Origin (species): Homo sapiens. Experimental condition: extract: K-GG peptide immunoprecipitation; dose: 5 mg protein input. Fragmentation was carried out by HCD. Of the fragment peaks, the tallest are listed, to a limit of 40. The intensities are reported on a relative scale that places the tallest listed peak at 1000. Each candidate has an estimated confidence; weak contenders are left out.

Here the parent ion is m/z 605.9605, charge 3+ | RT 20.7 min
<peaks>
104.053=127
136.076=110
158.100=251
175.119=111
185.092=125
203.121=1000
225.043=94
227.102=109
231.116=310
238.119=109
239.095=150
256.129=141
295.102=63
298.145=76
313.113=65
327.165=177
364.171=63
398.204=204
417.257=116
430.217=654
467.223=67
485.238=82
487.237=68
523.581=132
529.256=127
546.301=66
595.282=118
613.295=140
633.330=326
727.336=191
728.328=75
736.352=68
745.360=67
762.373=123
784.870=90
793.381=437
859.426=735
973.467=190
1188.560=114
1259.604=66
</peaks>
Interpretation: MVPSAAASQNPESEKRN, probability 99%
PTMs: none | Molecular formula: C73H122N24O28S | Error: +0.9 ppm | Intensity explained: 75% | Neutral mass: 1814.860 Da | Residues the ladder does not order: M1-V2, P3-A6, S8-Q9, K15-N17
Peak labels: 417.26 -> y3, 546.30 -> y4, 633.33 -> y5, 762.37 -> y6, 859.43 -> y7, 430.22 -> y7^2, 973.47 -> y8, 487.24 -> y8^2, 1188.56 -> y10, 1259.60 -> y11, 793.38 -> y15^2, 529.26 -> y15^3, 231.12 -> b2, 784.87 -> y15-17^2, 203.12 -> a2, 185.09 -> internal-PS, 227.10 -> internal-PE, 238.12 -> internal-PSA-18, 256.13 -> internal-PSA, 327.17 -> internal-PSAA, 398.20 -> internal-PSAAA, 485.24 -> internal-PSAAAS, 104.05 -> imm M